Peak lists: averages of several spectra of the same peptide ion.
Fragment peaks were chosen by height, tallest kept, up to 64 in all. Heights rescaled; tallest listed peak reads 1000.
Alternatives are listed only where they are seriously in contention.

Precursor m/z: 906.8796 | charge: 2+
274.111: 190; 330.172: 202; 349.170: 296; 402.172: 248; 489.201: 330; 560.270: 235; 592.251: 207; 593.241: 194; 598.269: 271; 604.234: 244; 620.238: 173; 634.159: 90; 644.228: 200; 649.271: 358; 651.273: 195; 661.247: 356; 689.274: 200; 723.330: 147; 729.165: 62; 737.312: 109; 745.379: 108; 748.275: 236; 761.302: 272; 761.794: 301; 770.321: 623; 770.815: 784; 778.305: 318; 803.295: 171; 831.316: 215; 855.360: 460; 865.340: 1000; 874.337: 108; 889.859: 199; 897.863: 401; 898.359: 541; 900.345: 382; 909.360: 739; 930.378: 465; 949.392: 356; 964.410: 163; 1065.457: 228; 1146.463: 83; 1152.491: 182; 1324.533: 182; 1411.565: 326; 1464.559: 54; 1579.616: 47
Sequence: SWQSN(deam)GSTVSEGNEN(deam)SK [95%]; alternatively SWQSN(deam)GSTVSEGN(deam)ENSK [5%]
The site of the modification is ambiguous.
Calculated mass: 1811.7446 Da
Labelled peaks (first sequence):
274.111 b2
349.170 y3
402.172 b3
489.201 b4
592.251 y5
604.234 b5
644.228 b6-NH3
649.271 y6
661.247 b6
748.275 b7
761.302 y7-NH3
761.794 y15-NH3++
770.321 y15++
770.815 y15++ isotope
778.305 y7
831.316 b8-H2O
865.340 y8
897.863 precursor-H2O++
898.359 precursor-NH3++
930.378 b9-H2O
964.410 y9
1065.457 y10
1146.463 b11-H2O
1152.491 y11
1324.533 y13
1411.565 y14
1464.559 b14
1579.616 b15

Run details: Organism of origin: Zea mays. Fragmentation was carried out by CID.